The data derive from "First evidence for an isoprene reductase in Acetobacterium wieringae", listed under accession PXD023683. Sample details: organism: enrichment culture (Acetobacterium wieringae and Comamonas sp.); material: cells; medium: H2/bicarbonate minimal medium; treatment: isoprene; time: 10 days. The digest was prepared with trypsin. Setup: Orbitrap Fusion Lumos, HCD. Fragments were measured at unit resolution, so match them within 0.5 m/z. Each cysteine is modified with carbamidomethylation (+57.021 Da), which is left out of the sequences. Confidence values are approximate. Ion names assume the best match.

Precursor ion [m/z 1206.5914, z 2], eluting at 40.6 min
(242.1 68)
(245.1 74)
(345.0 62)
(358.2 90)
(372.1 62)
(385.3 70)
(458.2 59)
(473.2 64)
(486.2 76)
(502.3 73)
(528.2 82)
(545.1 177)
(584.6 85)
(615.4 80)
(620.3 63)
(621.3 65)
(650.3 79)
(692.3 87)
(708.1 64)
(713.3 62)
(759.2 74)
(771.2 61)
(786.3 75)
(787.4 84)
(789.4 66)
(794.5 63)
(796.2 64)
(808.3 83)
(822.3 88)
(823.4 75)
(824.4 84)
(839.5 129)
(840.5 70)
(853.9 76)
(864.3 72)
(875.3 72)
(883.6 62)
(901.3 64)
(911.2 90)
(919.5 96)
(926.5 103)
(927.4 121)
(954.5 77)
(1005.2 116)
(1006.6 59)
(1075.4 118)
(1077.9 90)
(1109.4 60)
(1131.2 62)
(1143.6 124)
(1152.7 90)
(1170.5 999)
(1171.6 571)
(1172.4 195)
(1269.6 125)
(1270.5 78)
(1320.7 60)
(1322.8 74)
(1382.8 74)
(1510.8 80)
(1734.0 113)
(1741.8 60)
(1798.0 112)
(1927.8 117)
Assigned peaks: 692.3 = y6, 839.5 = y7 +F, 926.5 = y8 +S, 1170.5 = y10 +PF, 1269.6 = y11 +V, 1382.8 = y12 +I, 1510.8 = y13 +Q, 1798.0 = y16 +GDD, 245.1 = b2 +MI, 358.2 = b3 +I, 486.2 = b4 +Q, 615.4 = b5 +E, 787.4 = b7 +GD, 1143.6 = b10 +DQI, 822.3 = y7-NH3, 840.5 = y7 iso1, 1171.6 = y10 iso1, 1270.5 = y11 iso1
Peptide matches:
* MIIQEGDDQIVPFSFETDSIK 0.99
Error: +4.8 ppm
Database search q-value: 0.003
Stretches of unproven order: M1-I2, G6-D7, P12-F13, E16-K21